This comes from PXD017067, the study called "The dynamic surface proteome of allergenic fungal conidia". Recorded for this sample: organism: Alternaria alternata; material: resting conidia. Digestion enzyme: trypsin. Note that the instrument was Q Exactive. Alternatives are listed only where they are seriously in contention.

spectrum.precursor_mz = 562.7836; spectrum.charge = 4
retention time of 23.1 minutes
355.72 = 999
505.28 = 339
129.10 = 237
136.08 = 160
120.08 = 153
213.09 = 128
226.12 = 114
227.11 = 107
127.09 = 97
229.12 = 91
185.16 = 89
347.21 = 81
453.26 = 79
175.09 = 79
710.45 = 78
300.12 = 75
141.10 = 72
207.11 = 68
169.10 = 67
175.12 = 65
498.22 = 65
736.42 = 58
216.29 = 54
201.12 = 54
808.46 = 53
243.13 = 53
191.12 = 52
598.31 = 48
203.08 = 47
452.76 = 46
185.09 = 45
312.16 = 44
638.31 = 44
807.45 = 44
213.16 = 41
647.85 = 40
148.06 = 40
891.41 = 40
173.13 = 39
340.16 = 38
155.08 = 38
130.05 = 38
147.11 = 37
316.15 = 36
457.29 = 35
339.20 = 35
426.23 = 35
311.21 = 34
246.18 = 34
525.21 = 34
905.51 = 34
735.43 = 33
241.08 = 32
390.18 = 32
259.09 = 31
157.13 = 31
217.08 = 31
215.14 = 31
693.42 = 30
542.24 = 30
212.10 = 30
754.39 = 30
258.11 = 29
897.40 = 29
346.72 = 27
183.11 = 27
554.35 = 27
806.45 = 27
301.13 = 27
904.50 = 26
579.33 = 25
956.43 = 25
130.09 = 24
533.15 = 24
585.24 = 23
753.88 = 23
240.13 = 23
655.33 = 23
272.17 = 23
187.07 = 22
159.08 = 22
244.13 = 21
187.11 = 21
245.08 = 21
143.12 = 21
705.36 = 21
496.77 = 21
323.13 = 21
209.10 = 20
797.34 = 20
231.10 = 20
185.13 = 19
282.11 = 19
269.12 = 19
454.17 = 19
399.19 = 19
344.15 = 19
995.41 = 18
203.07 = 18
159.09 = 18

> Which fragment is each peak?
175.12 -> y1 +R, 272.17 -> y2 +P, 457.29 -> y4 +GK, 710.45 -> y6 +PR, 355.72 -> y6²⁺, 505.28 -> y9²⁺ +PSD, 598.31 -> y11²⁺ +AD, 647.85 -> y12²⁺ +V, 705.36 -> y13²⁺ +D, 753.88 -> y14²⁺ +P, 203.08 -> b2 +AM, 542.24 -> b6, 655.33 -> b7 +I, 693.42 -> y6-NH3, 347.21 -> y6-NH3²⁺, 807.45 -> y7-H2O, 808.46 -> y7-NH3, 496.77 -> y9-NH3²⁺, 454.17 -> b5-NH3, 525.21 -> b6-NH3, 638.31 -> b7-NH3, 175.09 -> a2, 226.12 -> internal-PGA, 269.12 -> internal-NPG, 282.11 -> internal-SPD-H2O, 300.12 -> internal-SPD, 312.16 -> internal-PDV, 339.20 -> internal-PGAI, 340.16 -> internal-NPGA, 399.19 -> internal-SPDV, 426.23 -> internal-PGAIS, 498.22 -> internal-PDVAD

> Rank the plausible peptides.
- AMNPGAISPDVADPSDPRGKPR (secure, 99%)

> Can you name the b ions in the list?
b2, b6 and b7.

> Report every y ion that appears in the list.
y1, y2, y4, y6, y9, y11, y12, y13 and y14.